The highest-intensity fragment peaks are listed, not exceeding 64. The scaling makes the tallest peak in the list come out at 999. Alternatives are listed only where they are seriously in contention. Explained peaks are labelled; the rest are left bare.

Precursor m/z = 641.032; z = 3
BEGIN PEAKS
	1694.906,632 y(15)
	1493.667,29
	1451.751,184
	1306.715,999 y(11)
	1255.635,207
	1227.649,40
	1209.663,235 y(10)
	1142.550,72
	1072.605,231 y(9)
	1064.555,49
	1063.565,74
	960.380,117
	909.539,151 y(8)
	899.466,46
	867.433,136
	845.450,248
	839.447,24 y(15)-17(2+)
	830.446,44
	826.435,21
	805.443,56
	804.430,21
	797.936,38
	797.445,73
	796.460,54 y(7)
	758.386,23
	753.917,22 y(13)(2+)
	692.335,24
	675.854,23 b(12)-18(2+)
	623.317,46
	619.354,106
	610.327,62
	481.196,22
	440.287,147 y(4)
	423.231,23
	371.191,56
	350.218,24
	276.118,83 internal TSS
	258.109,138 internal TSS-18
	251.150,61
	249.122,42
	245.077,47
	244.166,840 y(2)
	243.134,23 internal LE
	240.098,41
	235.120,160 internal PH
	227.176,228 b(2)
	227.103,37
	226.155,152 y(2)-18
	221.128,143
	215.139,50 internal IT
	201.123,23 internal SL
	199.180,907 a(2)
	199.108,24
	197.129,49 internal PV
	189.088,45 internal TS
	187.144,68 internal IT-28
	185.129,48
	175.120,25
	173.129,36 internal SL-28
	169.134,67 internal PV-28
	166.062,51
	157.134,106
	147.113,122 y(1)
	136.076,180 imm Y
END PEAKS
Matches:
* LITSSLPHYLENLPVPK (confidence 0.99)
Modifications: none; Molecular formula: C90H145N21O25; Calculated mass: 1920.0720 Da; Explained intensity: 70%; Backbone bonds with an ion: 10 of 16; Source protein: Iron sulphur domain-containing protein (NEMVEDRAFT_v1g100297, A7S115); Position in protein: 7-23; Measured neutral mass: 1920.074 Da; Order not shown by the fragments: T3-S4, S5-L6, E11-L13, P14-V15

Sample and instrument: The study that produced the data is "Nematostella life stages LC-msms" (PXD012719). Sampled organism(s): Nematostella vectensis. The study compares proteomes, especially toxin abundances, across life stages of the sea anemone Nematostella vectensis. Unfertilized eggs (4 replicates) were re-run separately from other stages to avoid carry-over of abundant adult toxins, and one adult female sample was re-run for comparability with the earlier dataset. Proteins were proteolysed with trypsin. Source instrument: Q Exactive. Fragments with a clear isotope pattern were recalculated as singly charged ions.